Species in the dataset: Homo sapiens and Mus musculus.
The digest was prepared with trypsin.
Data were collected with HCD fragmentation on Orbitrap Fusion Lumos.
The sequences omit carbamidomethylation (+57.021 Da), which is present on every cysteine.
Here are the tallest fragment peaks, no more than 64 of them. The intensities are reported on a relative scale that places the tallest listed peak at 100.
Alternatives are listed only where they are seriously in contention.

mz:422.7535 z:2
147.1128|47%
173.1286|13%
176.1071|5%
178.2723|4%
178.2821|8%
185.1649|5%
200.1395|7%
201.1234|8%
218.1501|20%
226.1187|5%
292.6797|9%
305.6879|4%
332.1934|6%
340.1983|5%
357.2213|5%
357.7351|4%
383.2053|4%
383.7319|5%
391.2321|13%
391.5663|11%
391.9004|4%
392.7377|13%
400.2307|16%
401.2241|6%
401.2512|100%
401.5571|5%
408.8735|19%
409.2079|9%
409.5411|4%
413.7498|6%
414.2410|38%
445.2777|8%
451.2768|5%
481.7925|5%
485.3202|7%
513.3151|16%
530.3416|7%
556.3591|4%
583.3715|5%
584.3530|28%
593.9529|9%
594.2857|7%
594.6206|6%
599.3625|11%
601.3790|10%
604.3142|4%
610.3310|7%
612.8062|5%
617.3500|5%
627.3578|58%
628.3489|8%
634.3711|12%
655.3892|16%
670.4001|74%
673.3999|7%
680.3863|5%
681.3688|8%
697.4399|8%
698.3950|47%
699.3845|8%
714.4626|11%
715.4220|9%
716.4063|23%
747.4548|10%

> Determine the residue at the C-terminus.
Lysine, symbol K.

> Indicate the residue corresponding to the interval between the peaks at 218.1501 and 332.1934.
The difference is 114.0433, which corresponds to asparagine (N), residue mass 114.0429.

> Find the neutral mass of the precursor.
843.492 Da, calculated as (m/z − 1.00728) × 2.

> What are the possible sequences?
[+43.0058]-SLRLNAK (prob. 0.90)

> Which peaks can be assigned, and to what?
147.1128 (y1); 200.1395 (y2-18); 201.1234 (y2-17); 218.1501 (y2); 226.1187 (b2-18); 292.6797 (y5-17^2); 332.1934 (y3); 357.7351 (y6^2); 383.2053 (b3-17); 400.2307 (b3); 413.7498 (precursor-18^2); 414.2410 (precursor-17^2); 445.2777 (y4); 485.3202 (a4); 513.3151 (b4); 584.3530 (y5-17); 599.3625 (a5); 601.3790 (y5); 610.3310 (b5-17); 627.3578 (b5); 670.4001 (a6); 680.3863 (b6-18); 681.3688 (b6-17); 697.4399 (y6-17); 698.3950 (b6); 714.4626 (y6)

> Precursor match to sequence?
With a calculated m/z of 422.7536, the error comes to -0.2 ppm.